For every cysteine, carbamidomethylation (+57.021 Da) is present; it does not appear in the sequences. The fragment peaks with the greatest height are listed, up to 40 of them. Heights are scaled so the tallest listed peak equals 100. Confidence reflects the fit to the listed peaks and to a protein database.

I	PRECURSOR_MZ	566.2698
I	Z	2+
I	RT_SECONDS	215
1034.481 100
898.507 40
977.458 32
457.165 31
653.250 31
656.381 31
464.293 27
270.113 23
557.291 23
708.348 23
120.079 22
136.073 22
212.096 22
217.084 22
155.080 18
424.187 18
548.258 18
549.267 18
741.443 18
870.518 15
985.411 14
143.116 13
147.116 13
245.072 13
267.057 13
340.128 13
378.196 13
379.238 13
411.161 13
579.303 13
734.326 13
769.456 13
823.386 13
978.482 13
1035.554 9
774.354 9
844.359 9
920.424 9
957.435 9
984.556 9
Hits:
#1 PGGPDEDFGIK - 99%
Modifications: none
Theoretical neutral mass: 1130.5244 Da
Intensity explained: 36%
Bond coverage: 8 of 10
Precursor neutral mass: 1130.525 Da
Peptide ends: one end was not made by the enzyme
Residues whose order the peaks leave open: F8-I10
Marked peaks: 120.079 (immonium F), 155.080 (b2), 424.187 (b5), 464.293 (y4), 579.303 (y5), 708.348 (y6), 823.386 (y7), 920.424 (y8), 977.458 (y9), 985.411 (b10), 1034.481 (y10)

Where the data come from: The sample: organism: Physcomitrella patens. Digest: trypsin. MS/MS acquired on TripleTOF 5600.